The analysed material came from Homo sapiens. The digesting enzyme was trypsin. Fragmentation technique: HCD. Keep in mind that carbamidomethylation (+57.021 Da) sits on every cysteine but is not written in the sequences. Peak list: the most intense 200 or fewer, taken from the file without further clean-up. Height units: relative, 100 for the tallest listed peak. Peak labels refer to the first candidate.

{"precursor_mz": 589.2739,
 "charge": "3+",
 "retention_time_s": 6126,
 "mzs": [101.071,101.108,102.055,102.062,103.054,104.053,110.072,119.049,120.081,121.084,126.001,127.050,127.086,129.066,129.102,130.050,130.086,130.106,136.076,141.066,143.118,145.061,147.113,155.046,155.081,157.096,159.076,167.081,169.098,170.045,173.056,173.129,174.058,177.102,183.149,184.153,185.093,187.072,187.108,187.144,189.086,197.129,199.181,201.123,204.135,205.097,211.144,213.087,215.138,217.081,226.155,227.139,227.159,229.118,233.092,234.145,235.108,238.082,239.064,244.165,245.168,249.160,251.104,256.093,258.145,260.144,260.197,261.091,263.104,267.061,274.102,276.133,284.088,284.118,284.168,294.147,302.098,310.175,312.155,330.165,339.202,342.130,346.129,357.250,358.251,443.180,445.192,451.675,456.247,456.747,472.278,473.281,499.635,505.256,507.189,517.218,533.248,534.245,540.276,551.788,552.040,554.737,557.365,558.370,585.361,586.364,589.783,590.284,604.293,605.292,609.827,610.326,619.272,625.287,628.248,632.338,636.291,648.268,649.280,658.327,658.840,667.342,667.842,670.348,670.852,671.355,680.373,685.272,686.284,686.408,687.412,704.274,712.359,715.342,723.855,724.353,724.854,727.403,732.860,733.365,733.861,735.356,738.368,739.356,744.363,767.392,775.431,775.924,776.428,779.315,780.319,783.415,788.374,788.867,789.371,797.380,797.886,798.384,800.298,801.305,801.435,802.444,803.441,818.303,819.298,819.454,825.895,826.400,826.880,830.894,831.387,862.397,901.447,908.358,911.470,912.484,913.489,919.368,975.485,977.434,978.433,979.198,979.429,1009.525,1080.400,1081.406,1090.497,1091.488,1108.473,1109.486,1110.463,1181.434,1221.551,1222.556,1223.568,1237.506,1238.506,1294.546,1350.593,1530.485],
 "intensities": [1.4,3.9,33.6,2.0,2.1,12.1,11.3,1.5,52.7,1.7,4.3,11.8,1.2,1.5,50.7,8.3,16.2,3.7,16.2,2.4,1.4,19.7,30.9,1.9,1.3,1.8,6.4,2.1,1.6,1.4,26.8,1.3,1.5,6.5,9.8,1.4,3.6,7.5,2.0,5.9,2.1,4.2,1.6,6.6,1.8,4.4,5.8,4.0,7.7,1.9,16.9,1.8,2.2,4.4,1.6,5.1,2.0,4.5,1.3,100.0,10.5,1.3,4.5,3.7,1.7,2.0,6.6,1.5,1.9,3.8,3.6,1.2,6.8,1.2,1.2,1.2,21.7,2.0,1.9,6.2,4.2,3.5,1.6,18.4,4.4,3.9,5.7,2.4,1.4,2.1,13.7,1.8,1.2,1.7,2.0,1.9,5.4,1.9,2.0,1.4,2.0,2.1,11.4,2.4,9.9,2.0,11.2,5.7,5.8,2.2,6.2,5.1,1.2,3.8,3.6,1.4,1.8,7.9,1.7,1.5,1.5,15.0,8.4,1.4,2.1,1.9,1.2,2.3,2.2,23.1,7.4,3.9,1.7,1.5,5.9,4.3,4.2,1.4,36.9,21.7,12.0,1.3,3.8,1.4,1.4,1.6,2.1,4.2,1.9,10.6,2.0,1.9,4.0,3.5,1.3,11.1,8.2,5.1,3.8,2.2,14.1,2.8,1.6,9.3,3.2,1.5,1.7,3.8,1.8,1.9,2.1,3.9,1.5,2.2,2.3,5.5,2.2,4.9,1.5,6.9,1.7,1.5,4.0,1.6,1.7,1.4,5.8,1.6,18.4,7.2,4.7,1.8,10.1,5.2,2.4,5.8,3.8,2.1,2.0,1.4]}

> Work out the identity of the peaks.
y1: 147.113
y2: 244.165
y3: 357.250
y4: 472.278
y5: 585.361
y6: 686.408
y7: 801.435
y10^2: 609.827
y11^2: 667.342
y12^2: 732.860
y13^2: 797.380
y14^2: 825.895
b2: 173.056
b3: 302.098
b7: 818.303
b9: 1080.400
b11: 1294.546
y1-18: 129.102
y1-17: 130.086
y2-18: 226.155
y2-17: 227.139
y12-18^2: 723.855
y13-18^2: 788.374
b2-18: 155.046
b3-18: 284.088
b7-18: 800.298
a2: 145.061
a3: 274.102
GE-28 internal: 159.076
LP-28 internal: 183.149
GE internal: 187.072
TL-28 internal: 187.144
DT-28 internal: 189.086
TL-18 internal: 197.129
LD-28 internal: 201.123
LP internal: 211.144
TL internal: 215.138
DT internal: 217.081
LD internal: 229.118
FD-28 internal: 235.108
EM internal: 261.091
FD internal: 263.104
DTL-18 internal: 312.155
DTL internal: 330.165
DTLD internal: 445.192
MDRN internal: 517.218
DRNF internal: 533.248
immonium K: 101.108
immonium E: 102.055
immonium M: 104.053
immonium F: 120.081
immonium F iso1: 121.084
y1-18 iso1: 130.106
b2 iso1: 174.058
LP-28 internal iso1: 184.153
y2-18 iso1: 227.159
y2 iso1: 245.168
y3 iso1: 358.251
y4 iso1: 473.281
y5 iso1: 586.364
y10^2 iso1: 610.326
y11^2 iso1: 667.842
y6 iso1: 687.412
y12-18^2 iso1: 724.353
y12-18^2 iso2: 724.854
y12^2 iso1: 733.365
y12^2 iso2: 733.861
y13^2 iso1: 797.886
y13^2 iso2: 798.384
b7-18 iso1: 801.305
y7 iso1: 802.444
y7 iso2: 803.441
b9 iso1: 1081.406

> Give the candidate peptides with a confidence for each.
DGEMDRNFDTLDLPK
Conf.: confident, 99%
Runners-up: none in contention

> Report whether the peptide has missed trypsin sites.
1, namely after R6.